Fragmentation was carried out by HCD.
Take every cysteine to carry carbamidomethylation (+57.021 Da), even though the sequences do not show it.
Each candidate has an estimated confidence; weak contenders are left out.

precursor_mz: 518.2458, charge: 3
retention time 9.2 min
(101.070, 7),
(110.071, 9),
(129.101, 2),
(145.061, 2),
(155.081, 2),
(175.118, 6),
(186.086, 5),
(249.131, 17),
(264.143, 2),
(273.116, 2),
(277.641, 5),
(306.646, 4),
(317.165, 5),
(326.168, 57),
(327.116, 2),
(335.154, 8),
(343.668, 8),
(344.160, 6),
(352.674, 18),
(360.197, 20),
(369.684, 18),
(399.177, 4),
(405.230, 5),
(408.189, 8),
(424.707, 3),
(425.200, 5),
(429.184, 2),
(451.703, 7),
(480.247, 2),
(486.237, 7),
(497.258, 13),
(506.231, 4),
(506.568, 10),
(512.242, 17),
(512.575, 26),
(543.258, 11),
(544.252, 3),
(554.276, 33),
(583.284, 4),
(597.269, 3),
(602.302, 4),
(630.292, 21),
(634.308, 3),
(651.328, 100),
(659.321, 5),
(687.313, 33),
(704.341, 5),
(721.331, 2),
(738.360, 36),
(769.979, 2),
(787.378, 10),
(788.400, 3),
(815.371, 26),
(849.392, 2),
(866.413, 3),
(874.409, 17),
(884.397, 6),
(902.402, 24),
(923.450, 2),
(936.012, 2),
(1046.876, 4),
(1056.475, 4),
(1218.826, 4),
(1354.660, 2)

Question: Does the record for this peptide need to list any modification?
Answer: No reportable modification.

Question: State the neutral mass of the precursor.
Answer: The value is 1551.716 Da, the product of (m/z − 1.00728) and 3.

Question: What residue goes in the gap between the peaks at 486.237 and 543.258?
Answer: The gap comes to 57.021. The residue that fits is glycine (G), residue mass 57.021.

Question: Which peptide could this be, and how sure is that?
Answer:
- GRQGSGSGQSPGHGQR (high)

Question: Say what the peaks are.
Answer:
| m/z | ion |
|---|---|
| 175.118 | y1 |
| 360.197 | y3 |
| 497.258 | y4 |
| 249.131 | y4^2 |
| 554.276 | y5 |
| 277.641 | y5^2 |
| 651.328 | y6 |
| 326.168 | y6^2 |
| 738.360 | y7 |
| 369.684 | y7^2 |
| 866.413 | y8 |
| 486.237 | b5 |
| 543.258 | b6 |
| 630.292 | b7 |
| 687.313 | b8 |
| 344.160 | b8^2 |
| 815.371 | b9 |
| 408.189 | b9^2 |
| 902.402 | b10 |
| 451.703 | b10^2 |
| 1056.475 | b12 |
| 597.269 | b13^2 |
| 634.308 | y6-17 |
| 721.331 | y7-17 |
| 849.392 | y8-17 |
| 424.707 | y8-18^2 |
| 425.200 | y8-17^2 |
| 306.646 | b7-18^2 |
| 335.154 | b8-18^2 |
| 884.397 | b10-18 |
| 659.321 | a8 |
| 787.378 | a9 |
| 874.409 | a10 |
| 512.242 | precursor-18^3 |
| 512.575 | precursor-17^3 |
| 145.061 | GS internal |
| 155.081 | PG internal |
| 186.086 | QG internal |
| 273.116 | QGS internal |
| 101.070 | imm Q |
| 110.071 | imm H |

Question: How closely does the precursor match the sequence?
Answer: The mass error is -6.1 ppm, as the calculated m/z is 518.2490.

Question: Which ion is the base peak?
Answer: m/z 651.328 is labelled y6, which refers to the last 6 residues (PGHGQR), charge 1+.

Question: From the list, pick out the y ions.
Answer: y1, y3, y4, y5, y6, y7 and y8.